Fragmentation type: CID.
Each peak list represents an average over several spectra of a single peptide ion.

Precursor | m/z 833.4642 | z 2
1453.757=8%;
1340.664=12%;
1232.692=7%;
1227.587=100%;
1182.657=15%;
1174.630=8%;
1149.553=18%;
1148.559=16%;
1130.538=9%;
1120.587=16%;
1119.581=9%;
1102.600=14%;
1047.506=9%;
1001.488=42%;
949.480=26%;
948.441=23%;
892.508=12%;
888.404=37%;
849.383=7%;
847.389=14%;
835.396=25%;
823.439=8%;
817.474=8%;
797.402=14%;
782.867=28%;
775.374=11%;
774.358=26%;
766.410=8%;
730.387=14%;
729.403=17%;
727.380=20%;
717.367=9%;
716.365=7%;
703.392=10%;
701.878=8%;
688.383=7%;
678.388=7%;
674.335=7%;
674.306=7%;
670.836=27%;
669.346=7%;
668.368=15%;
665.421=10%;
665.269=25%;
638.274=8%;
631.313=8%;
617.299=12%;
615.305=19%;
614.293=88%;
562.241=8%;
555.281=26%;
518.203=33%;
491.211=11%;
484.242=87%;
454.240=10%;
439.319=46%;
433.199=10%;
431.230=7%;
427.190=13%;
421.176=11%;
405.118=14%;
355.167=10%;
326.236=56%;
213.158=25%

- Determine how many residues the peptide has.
  The peptide is 15 residues long.

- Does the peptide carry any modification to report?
  Nope.

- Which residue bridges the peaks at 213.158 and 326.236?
  Gap of 113.078 observed, consistent with residue mass 113.084 for leucine or isoleucine (L/I).

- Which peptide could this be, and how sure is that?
  VLILPEGFELAPPDR
Confidence in the match: very strong

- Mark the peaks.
  213.158: b2
326.236: b3
439.319: b4
484.242: y4
555.281: y5
614.293: y11(2+)
665.421: b6
668.368: y6
670.836: y12(2+)
727.380: y13(2+)
797.402: y7
1001.488: y9
1130.538: y10
1182.657: b11
1227.587: y11
1340.664: y12
1453.757: y13